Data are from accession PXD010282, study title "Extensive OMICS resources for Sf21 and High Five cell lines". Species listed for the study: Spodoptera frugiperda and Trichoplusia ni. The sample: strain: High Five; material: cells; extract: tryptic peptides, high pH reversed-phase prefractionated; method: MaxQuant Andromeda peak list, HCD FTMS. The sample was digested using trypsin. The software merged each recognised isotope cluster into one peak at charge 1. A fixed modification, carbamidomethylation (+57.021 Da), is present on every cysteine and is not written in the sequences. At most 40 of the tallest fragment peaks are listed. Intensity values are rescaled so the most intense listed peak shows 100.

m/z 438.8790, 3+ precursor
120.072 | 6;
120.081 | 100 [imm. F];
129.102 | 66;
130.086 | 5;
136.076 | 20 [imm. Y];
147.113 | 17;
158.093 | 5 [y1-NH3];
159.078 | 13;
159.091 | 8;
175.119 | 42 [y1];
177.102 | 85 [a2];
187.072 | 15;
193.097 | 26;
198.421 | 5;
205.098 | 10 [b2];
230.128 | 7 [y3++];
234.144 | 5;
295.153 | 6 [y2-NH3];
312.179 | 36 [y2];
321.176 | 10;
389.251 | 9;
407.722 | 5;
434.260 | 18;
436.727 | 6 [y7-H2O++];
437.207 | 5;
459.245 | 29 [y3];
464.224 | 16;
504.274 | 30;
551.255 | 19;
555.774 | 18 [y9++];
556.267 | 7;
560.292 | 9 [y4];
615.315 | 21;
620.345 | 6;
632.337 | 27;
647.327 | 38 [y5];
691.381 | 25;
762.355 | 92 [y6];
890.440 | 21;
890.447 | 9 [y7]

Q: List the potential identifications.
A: GFGYKN[Deamidated]STFHR
Estimated probability: 0.99

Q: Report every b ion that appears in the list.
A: b2.